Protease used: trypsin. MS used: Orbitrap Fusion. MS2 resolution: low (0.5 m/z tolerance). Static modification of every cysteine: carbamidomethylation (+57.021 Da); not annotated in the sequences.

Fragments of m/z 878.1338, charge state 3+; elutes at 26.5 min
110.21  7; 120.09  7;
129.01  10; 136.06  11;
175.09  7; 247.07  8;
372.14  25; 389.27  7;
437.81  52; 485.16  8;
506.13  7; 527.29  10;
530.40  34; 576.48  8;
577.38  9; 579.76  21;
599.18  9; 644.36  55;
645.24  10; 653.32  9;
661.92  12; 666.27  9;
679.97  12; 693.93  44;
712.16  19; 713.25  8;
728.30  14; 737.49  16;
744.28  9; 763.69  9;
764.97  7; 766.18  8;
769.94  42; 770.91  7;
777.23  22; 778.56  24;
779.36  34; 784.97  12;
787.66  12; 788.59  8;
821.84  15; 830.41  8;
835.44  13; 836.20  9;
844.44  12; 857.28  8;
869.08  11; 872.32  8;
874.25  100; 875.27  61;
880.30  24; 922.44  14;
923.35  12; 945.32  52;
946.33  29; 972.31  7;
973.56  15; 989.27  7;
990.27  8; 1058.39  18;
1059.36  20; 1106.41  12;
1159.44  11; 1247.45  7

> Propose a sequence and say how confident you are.
YAHLNLPLHVEVSTIAPPAEAYAR
ID confidence: 99%

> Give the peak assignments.
y1 175.09, y6 679.97, y7 777.23, y7^2+ 389.27, y8 874.25, y8^2+ 437.81, y9 945.32, y10 1058.39, y11 1159.44, b3 372.14, b4 485.16, b5 599.18, b6 712.16, b8 922.44, b9 1059.36, b9^2+ 530.40, b10^2+ 579.76, b11^2+ 644.36, b12^2+ 693.93, b13^2+ 737.49, b15^2+ 844.44, b16^2+ 880.30, y8-NH3 857.28, b13-H2O^2+ 728.30, b15-H2O^2+ 835.44, y15^2+ or b14^2+ 787.66, precursor-H2O^3+ 872.32, immonium Y 136.06, b6 iso1 713.25, y8 iso1 875.27, y9 iso1 946.33

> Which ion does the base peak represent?
The peak at m/z 874.25 belongs to y8, i.e. the last 8 residues (PPAEAYAR), charge 1+.

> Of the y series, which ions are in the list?
y1, y6, y7, y8, y9, y10 and y11.

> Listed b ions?
b3, b4, b5, b6, b8, b9, b10, b11, b12, b13, b15 and b16.

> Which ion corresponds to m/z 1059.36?
The peak at m/z 1059.36 comes from b9, that is, the first 9 residues (YAHLNLPLH), charge 1+.